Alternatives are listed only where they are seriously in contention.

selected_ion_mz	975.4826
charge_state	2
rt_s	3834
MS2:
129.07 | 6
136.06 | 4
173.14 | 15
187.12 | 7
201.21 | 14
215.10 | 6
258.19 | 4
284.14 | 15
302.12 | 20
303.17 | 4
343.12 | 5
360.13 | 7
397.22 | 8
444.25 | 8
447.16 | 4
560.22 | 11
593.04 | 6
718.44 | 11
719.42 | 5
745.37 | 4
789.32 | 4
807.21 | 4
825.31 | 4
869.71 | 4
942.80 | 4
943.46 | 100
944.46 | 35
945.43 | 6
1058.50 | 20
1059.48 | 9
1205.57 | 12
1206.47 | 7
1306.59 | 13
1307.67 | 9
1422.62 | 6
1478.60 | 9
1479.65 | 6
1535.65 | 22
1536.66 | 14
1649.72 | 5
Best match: TVTLGGDTFDPQGTLSGGAR
P(correct): 99%
Other candidates: none
Modified residues: none
Formula: C82H132N24O31
Calculated monoisotopic mass: 1948.9490 Da
Precursor error: +0.8 ppm
Backbone bonds with an ion: 13 of 19
Observed mass: 1948.951 Da
Order taken from the database: T1-V2, G6-D7, P11-Q12, G13-T14, G18-R20
Fragment annotation: 173.14 a(2), 201.21 b(2), 284.14 b(3)-H2O, 302.12 b(3), 303.17 y(3), 343.12 y(4)-NH3, 360.13 y(4), 397.22 b(4)-H2O, 444.25 a(5), 447.16 y(5), 560.22 y(6), 718.44 y(8), 719.42 y(8) iso1, 745.37 b(8), 825.31 y(17) 2+, 943.46 y(10), 944.46 y(10) iso1, 1058.50 y(11), 1059.48 y(11) iso1, 1205.57 y(12), 1206.47 y(12) iso1, 1306.59 y(13), 1307.67 y(13) iso1, 1478.60 y(15), 1479.65 y(15) iso1, 1535.65 y(16), 1536.66 y(16) iso1

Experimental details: The sample derives from Xenopus laevis. Sample conditions: material: egg extract; extract: biotinylated H3.3 N-terminal tail peptide pull-down, streptavidin beads. Protease for the digest: trypsin. Fragmentation by HCD; spectra measured on Orbitrap Fusion. Fragments were measured at unit resolution, so match them within 0.5 m/z.